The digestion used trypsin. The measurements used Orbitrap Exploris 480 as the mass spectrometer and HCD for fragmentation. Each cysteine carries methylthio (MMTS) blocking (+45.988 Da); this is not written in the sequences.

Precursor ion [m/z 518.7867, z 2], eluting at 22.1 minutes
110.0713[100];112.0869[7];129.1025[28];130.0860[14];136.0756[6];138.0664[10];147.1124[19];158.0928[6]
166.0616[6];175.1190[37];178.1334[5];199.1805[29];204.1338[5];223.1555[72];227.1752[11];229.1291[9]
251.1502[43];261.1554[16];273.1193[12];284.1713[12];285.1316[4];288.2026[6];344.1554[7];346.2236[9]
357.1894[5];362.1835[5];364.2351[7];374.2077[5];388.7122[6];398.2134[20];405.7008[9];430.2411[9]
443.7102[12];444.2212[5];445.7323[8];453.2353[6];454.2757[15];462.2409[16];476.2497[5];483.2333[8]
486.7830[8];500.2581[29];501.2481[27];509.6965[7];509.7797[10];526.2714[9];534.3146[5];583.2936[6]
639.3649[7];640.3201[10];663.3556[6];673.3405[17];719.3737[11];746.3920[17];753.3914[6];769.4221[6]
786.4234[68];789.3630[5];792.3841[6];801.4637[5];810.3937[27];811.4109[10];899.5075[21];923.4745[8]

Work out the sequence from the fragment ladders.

The precursor has m/z 518.7867 and charge 2+, which gives a neutral mass of 1035.559 Da.

y-ion series, C-terminus onward, starting at 19.018 (water plus a proton):
y1 147.1124: +128.0946 = K
y2 204.1338: +57.0214 = G
y3 261.1554: +57.0216 = G
y4 398.2134: +137.0580 = H
y5 526.2714: +128.0580 = Q
y6 673.3405: +147.0691 = F
y7 786.4234: +113.0829 = L/I
y8 899.5075: +113.0841 = L/I
From: last y ion; to: whole peptide (MH+); difference: 137.06 = H

b series, N-terminal end first, starting from the mass of a proton (1.007):
b2 251.1502: +250.1429 = a gap (could be H + L/I, in either order)
b3 364.2351: +113.0849 = L/I
b5 639.3649: +275.1298 = a gap (could be F + Q, or K + M(+15.99), in either order)

The spectrum is assigned to HILFQHGGK, calculated mass 1035.561 Da. Note that the steps do not separate L from I.

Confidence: 0.99
Fragment matches: imm(H) 110.0713, y1-H2O 129.1025, y1-NH3 130.0860, y1 147.1124, int. IL-CO 199.1805, y2 204.1338, a2 223.1555, int. IL 227.1752, b2 251.1502, y3 261.1554, b3-H2O 346.2236, b3 364.2351, b6 2+ 388.7122, y4 398.2134, b8 2+ 445.7323, p-H2O 2+ 509.7797, y5 526.2714, b5 639.3649, y6 673.3405, y7 786.4234, y8 899.5075